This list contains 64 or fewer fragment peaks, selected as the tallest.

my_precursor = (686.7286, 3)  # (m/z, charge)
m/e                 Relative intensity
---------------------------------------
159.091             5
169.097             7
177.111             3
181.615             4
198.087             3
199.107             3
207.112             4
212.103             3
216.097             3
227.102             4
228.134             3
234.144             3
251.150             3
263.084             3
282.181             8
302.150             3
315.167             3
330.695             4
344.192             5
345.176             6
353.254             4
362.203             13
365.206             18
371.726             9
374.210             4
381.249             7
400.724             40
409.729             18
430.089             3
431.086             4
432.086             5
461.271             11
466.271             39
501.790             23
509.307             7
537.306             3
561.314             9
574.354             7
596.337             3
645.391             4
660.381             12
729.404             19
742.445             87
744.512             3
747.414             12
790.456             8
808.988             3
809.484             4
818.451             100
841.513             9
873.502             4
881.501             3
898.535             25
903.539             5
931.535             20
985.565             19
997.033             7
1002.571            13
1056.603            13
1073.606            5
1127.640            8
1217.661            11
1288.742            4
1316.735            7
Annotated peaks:
| m/z | ion |
|---|---|
| 818.451 | b(7) |
| 742.445 | y(7) |
| 400.724 | b(7)-H2O²⁺ |
| 466.271 | b(8)²⁺ |
| 898.535 | y(9) |
| 501.790 | b(9)²⁺ |
| 931.535 | b(8) |
| 729.404 | b(6)-H2O |
| 985.565 | y(10) |
| 409.729 | b(7)²⁺ |
| 365.206 | b(6)-H2O²⁺ |
| 1056.603 | y(11) |
| 1002.571 | b(9) |
| 362.203 | y(3) |
| 660.381 | b(5) |
| 747.414 | b(6) |
| 1217.661 | b(12) |
| 461.271 | y(4) |
| 561.314 | b(4) |
| 371.726 | y(7)²⁺ |
| 841.513 | y(8) |
| 282.181 | int. PAL |
| 1127.640 | y(12) |
| 790.456 | b(16)-H2O²⁺ |
| 169.097 | int. PA |
| 574.354 | y(5) |
| 509.307 | int. PALVQ |
| 381.249 | int. VPAL |
| 1316.735 | b(13) |
| 345.176 | y(3)-NH3 |
| 344.192 | y(3)-H2O |
| 903.539 | a(8) |
| 1073.606 | b(10) |
| 330.695 | b(5)²⁺ |
| 374.210 | b(6)²⁺ |
| 645.391 | y(6) |
| 1288.742 | a(13) |
| 537.306 | b(10)²⁺ |
| 228.134 | int. VQ |
| 198.087 | int. QS-H2O |
| 596.337 | int. PALVQS |
| 881.501 | y(9)-NH3 |
| 315.167 | int. VQS |
| 216.097 | int. QS |
| 234.144 | y(2) |
Best match: [Carbamidomethyl]-RYALVSAIAASGVPALVQSK
ID confidence: 55%
Neutral mass: 2057.164 Da

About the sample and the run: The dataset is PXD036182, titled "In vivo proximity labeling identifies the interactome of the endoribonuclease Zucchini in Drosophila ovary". The sample was taken from Drosophila melanogaster. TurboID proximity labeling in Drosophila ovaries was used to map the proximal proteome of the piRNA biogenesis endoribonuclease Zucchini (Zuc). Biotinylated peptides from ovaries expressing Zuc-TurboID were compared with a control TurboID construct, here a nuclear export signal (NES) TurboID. Recorded for this sample: material: ovary; extract: streptavidin-enriched biotinylated peptides. Proteins were digested with trypsin. Instrument: Orbitrap Eclipse, HCD.